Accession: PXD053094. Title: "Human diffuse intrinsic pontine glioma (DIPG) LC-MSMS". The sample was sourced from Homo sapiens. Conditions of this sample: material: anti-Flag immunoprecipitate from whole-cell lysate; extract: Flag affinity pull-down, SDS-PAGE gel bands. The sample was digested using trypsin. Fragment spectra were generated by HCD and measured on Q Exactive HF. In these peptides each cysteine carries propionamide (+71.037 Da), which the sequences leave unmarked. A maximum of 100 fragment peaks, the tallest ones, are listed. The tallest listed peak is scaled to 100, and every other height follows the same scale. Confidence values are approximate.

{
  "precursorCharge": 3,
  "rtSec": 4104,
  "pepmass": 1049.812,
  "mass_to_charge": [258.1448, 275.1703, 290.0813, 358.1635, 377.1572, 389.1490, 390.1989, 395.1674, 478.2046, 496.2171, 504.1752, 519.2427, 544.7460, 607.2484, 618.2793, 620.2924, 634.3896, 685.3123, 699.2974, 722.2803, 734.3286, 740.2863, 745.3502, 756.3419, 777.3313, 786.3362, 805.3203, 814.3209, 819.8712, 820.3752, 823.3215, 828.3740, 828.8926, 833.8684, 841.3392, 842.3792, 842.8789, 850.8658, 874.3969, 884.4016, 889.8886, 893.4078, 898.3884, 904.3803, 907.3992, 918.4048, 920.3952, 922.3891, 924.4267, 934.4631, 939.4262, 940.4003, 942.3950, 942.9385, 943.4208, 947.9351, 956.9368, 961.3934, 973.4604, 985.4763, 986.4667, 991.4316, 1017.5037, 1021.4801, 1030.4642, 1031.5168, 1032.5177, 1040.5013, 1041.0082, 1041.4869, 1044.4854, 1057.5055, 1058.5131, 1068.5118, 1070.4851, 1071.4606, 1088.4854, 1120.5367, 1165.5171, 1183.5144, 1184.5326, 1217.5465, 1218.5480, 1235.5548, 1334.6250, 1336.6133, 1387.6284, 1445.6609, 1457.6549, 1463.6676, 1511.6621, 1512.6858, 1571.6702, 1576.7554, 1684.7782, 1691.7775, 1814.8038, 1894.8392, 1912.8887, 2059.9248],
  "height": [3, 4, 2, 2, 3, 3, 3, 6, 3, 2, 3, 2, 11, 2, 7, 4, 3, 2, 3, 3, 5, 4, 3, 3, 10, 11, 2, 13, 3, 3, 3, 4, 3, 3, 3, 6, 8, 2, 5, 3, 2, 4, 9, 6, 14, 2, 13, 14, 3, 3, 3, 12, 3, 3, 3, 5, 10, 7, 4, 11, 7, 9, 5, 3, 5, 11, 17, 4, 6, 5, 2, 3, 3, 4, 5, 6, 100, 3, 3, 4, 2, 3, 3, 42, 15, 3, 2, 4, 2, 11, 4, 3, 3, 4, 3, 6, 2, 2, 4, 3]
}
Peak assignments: [(258.1448, "y2-NH3"), (275.1703, "y2"), (290.0813, "int. DC"), (358.1635, "int. DIE"), (377.1572, "b3-H2O"), (389.1490, "int. DCV"), (390.1989, "y3"), (395.1674, "b3"), (478.2046, "b4-H2O"), (496.2171, "b4"), (504.1752, "int. DCVD"), (519.2427, "y4"), (544.7460, "y10^2"), (607.2484, "b5-H2O"), (618.2793, "y11^2"), (620.2924, "y5"), (722.2803, "b6-H2O"), (734.3286, "y6"), (740.2863, "b6"), (777.3313, "b13-H2O^2"), (786.3362, "b13^2"), (823.3215, "b7-H2O"), (833.8684, "b14-H2O^2"), (841.3392, "b7"), (842.8789, "b14^2"), (898.3884, "b15-H2O^2"), (907.3992, "b15^2"), (920.3952, "y8"), (922.3891, "b8-H2O"), (940.4003, "b8"), (947.9351, "b16-H2O^2"), (956.9368, "b16^2"), (991.4316, "y9"), (1030.4642, "b17^2"), (1040.5013, "a9"), (1068.5118, "b9"), (1070.4851, "y10-H2O"), (1071.4606, "y10-NH3"), (1088.4854, "y10"), (1165.5171, "b10-H2O"), (1183.5144, "b10"), (1217.5465, "y11-H2O"), (1218.5480, "y11-H2O isotope"), (1235.5548, "y11"), (1334.6250, "y12"), (1445.6609, "y25^2"), (1463.6676, "y13"), (1571.6702, "b13"), (1576.7554, "y14"), (1691.7775, "y15"), (1894.8392, "b16-H2O"), (1912.8887, "b16"), (2059.9248, "b17")]
Assignment: EQHTEDTVKDCVDIEVFPAGENTEDQK
Match probability: 0.99
Elemental formula: C131H203N35O53S
Theoretical neutral mass: 3146.3986 Da
Residues whose order the peaks leave open: E1-Q2, E5-D6, C11-V12, G20-E21, Q26-K27